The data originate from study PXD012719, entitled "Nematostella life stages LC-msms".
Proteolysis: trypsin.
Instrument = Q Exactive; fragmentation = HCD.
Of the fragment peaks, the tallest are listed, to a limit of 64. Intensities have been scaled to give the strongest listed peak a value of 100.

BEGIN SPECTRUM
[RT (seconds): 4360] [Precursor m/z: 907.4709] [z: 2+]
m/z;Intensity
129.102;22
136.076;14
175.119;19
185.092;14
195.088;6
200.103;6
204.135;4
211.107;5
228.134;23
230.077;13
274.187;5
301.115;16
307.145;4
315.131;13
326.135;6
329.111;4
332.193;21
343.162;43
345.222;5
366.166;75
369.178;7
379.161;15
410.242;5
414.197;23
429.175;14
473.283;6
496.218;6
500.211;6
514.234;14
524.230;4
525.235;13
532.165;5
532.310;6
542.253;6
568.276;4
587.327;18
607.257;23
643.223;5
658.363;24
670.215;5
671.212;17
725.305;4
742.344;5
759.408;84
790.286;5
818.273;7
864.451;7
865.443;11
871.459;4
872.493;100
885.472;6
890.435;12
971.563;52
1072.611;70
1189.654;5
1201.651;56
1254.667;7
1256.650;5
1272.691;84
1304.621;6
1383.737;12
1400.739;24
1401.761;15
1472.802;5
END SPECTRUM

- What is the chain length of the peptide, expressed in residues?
  The peptide is 17 residues long.

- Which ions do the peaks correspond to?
  y1 = 175.119; y2 = 274.187; y3 = 345.222; y4 = 473.283; y5 = 587.327; y6 = 658.363; y7 = 759.408; y8 = 872.493; y9 = 971.563; y10 = 1072.611; y11 = 1201.651; y12 = 1272.691; y13 = 1400.739; b2 = 228.134; b3 = 343.162; b4 = 414.197; b5 = 542.253; b7 = 742.344; y12-H2O = 1254.667; b2-NH3 = 211.107; b3-NH3 = 326.135; b5-NH3 = 525.235; b7-NH3 = 725.305; internal-AQ = 200.103; internal-ND = 230.077; internal-NDA = 301.115; internal-DAQ = 315.131; internal-NDAQ = 429.175

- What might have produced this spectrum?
  INDAQAETVITANQAVR
Posterior probability: 0.99
Other candidates: none found

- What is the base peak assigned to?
  The ion observed at m/z 872.493 is y8. It represents the last 8 residues (ITANQAVR), charge 1+.

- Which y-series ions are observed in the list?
  y1, y2, y3, y4, y5, y6, y7, y8, y9, y10, y11, y12 and y13.